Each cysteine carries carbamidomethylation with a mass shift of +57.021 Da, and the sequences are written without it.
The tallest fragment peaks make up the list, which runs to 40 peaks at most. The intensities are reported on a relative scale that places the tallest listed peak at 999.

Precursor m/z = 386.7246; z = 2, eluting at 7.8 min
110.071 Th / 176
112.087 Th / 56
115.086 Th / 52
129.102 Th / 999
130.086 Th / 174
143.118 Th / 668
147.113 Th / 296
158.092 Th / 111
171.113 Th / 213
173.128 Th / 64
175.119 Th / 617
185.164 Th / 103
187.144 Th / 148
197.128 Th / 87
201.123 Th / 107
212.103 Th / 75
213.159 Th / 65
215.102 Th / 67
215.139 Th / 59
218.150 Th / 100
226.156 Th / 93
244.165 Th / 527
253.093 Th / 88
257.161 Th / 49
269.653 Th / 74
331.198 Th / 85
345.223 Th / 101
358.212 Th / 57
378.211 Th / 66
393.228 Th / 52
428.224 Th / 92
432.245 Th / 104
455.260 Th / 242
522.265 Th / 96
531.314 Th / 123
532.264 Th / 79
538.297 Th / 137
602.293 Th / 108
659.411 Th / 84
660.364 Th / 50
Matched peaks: none
Match: no peptide assigned
Precursor neutral mass: 771.435 Da

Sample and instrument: Recorded for this sample: organism: human gut metagenome; material: feces (ex vivo cultured gut microbiota). The proteins were cleaved with trypsin. Precursors were fragmented using HCD; instrument: Orbitrap Exploris 480.